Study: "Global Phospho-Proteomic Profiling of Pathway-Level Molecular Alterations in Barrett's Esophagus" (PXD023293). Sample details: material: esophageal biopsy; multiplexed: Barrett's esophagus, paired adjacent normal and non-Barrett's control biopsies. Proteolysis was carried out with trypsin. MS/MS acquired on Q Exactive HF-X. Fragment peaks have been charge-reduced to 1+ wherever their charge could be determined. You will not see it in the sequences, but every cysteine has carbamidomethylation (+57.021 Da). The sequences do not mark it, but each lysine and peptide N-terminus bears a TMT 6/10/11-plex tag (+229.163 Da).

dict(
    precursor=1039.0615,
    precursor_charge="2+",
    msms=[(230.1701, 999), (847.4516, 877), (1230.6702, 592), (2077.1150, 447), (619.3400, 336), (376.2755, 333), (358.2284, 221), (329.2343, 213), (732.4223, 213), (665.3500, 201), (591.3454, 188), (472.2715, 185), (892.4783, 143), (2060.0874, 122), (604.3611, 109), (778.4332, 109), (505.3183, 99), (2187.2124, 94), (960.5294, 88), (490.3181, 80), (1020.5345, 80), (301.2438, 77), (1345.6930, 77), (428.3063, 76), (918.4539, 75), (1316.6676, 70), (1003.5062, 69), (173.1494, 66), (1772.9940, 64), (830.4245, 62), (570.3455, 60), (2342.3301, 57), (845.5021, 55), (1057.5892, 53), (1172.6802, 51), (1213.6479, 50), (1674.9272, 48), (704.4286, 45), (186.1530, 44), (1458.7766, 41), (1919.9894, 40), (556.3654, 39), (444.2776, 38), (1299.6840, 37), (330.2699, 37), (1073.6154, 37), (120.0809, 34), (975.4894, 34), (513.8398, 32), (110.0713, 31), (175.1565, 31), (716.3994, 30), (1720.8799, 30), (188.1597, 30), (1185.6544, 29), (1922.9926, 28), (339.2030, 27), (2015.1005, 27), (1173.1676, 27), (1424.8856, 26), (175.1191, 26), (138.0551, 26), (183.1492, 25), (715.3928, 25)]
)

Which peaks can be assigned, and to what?
120.0809 is immonium F, 230.1701 is tag ion, 339.2030 is internal PLQ, 358.2284 is b1, 376.2755 is y1, 444.2776 is a2, 472.2715 is b2, 505.3183 is y2, 591.3454 is a3, 619.3400 is b3, 665.3500 is y3, 704.4286 is a4, 715.3928 is b4-NH3, 732.4223 is b4, 778.4332 is y4, 830.4245 is b5-NH3, 847.4516 is b5, 892.4783 is y5, 1003.5062 is y6-NH3, 1020.5345 is y6, 1057.5892 is b7, 1185.6544 is b8, 1213.6479 is y8-NH3, 1230.6702 is y8, 1299.6840 is b9, 1345.6930 is y9, 1458.7766 is y10, 2077.1150 is p

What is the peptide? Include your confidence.
QNFIDPLQNLCEK
Confidence: very high, 99%
Next best: none found